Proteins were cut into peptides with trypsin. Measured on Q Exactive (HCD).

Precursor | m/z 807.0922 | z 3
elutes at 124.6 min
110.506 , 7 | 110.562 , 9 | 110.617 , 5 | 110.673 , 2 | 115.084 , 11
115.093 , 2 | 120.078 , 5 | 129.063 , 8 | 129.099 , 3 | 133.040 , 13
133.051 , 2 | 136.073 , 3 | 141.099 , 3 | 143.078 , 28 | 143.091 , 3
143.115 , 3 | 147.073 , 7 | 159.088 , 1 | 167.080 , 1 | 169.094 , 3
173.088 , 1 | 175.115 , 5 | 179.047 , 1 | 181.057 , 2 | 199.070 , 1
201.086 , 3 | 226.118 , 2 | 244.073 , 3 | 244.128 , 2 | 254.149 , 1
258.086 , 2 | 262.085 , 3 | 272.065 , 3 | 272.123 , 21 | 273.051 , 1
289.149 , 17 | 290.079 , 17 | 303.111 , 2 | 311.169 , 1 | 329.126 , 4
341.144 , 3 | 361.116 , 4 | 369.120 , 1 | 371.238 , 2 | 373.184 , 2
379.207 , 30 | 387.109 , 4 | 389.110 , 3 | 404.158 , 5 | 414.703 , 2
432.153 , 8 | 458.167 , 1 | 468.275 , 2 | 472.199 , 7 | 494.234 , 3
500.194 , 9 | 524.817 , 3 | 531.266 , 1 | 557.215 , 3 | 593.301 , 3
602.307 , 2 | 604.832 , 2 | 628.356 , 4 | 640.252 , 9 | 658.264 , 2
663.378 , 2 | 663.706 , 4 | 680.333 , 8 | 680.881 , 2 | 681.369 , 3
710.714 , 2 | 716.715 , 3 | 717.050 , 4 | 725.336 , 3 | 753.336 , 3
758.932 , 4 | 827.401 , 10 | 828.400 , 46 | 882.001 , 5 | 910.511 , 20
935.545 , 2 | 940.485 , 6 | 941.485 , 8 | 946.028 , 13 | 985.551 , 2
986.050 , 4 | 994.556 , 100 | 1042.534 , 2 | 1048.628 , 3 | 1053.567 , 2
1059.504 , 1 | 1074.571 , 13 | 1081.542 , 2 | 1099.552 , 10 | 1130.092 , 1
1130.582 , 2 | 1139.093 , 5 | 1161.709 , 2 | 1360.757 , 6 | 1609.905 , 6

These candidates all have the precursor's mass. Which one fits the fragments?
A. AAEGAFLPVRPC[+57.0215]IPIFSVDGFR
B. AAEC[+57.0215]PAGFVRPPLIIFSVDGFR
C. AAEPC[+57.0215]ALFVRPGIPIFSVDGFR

B = AAEC[+57.0215]PAGFVRPPLIIFSVDGFR.

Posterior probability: 99%
Matched peaks:
y3	379.207
y4	494.234
y5	593.301
y6	680.333
y7	827.401
y8	940.485
y9	1053.567
y12	1360.757
y12^2	680.881
y13^2	758.932
y15^2	882.001
y16^2	910.511
y17^2	946.028
y18^2	994.556
y19^2	1074.571
y19^3	716.715
y20^2	1139.093
b3	272.123
b4	432.153
b10	1059.504
y18-H2O^2	985.551
y18-NH3^2	986.050
y20-H2O^2	1130.092
y20-NH3^2	1130.582
a3	244.128
a4	404.158
internal AE	201.086
internal PAG	226.118
internal EC[+57.0215]-CO	262.085
internal EC[+57.0215]	290.079
internal C[+57.0215]PA	329.126
internal AEC[+57.0215]	361.116
internal PAGF	373.184
internal AEC[+57.0215]P	458.167
internal PAGFVR	628.356
imm F	120.078
y19^3 isotope	717.050